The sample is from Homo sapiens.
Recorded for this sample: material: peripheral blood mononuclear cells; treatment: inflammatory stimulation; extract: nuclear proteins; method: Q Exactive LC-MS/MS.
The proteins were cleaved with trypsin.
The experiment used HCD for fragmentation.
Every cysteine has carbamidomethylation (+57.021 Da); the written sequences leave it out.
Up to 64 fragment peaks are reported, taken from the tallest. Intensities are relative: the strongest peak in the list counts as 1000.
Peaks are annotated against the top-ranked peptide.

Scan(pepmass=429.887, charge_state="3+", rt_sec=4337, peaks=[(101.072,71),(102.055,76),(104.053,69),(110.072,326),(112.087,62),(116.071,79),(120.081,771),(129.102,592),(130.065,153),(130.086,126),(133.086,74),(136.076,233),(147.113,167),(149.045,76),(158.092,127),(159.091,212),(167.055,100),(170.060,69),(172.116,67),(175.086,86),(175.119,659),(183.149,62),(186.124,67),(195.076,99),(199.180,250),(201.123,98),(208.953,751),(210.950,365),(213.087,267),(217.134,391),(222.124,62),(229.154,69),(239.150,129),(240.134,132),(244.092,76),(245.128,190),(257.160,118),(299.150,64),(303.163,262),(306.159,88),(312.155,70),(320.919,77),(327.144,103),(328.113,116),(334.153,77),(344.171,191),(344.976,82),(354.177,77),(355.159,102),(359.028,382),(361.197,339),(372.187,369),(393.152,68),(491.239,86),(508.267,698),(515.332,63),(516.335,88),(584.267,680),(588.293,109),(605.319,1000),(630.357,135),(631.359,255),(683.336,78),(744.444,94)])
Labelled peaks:
y4: 605.319
b2-18^2: 120.081
y3: 508.267
b5: 584.267
y1: 175.119
int(PF-28): 217.134
b3: 372.187
y2: 361.197
int(DP): 213.087
y4^2: 303.163
imm. W: 159.091
y2-17: 344.171
int(PF): 245.128
b2-17: 240.134
b2-18: 239.150
y1-17: 158.092
b2: 257.160
int(DPD): 328.113
y4-17: 588.293
b3-17: 355.159
y7^3: 306.159
y3-17: 491.239
b6: 683.336
int(FW): 334.153
b3-18: 354.177
int(QD): 244.092
imm. Q: 101.072
int(PDV): 312.155
imm. R-17: 112.087
Peptide call: KQDPDVPFWR
Est. probability: 99%
Modifications: none
Chemical formula: C60H86N16O16
Monoisotopic mass: 1286.6408 Da
Cleavages seen: 7 of 9
From protein: Enhancer of mRNA-decapping protein 4 (EDC4, Q6P2E9)
Organism: Homo sapiens
Neutral mass: 1286.639 Da